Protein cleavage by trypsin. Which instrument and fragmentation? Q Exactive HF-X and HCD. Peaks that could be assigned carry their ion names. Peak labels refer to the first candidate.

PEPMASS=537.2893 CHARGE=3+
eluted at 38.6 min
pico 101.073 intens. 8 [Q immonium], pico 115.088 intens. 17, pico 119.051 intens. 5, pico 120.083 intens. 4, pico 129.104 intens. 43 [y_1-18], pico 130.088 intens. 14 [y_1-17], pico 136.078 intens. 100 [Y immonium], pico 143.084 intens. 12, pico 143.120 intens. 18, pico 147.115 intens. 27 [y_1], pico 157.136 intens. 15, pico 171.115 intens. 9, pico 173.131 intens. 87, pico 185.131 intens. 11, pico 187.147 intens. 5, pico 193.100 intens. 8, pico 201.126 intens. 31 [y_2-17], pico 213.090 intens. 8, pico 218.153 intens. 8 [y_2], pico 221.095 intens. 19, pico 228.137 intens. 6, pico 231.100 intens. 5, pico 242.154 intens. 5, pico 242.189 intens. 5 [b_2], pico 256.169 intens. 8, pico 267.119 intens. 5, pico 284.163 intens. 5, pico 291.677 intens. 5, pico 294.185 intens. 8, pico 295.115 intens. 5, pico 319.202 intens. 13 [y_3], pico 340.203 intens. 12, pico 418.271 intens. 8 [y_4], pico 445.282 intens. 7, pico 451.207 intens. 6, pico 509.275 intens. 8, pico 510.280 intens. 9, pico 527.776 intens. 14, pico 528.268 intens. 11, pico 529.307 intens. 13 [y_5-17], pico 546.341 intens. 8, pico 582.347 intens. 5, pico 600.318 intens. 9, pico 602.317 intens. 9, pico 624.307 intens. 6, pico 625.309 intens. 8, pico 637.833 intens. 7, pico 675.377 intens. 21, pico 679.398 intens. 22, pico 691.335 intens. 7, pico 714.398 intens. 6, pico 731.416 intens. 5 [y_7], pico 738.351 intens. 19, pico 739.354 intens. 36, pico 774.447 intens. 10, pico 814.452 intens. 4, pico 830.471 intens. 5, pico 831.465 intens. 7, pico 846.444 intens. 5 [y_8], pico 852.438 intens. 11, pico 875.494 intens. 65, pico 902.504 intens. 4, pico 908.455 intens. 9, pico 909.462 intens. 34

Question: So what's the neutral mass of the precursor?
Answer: 1608.846 Da; that is (m/z − 1.00728) times 3.

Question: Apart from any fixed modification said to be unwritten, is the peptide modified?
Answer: None to report.

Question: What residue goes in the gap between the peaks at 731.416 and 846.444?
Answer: The separation is 115.028, consistent with aspartate (D) at residue mass 115.027.

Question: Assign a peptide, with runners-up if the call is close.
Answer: LKYMIDDGQQVTAK [99%]

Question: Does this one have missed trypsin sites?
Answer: The count is 1, after K2.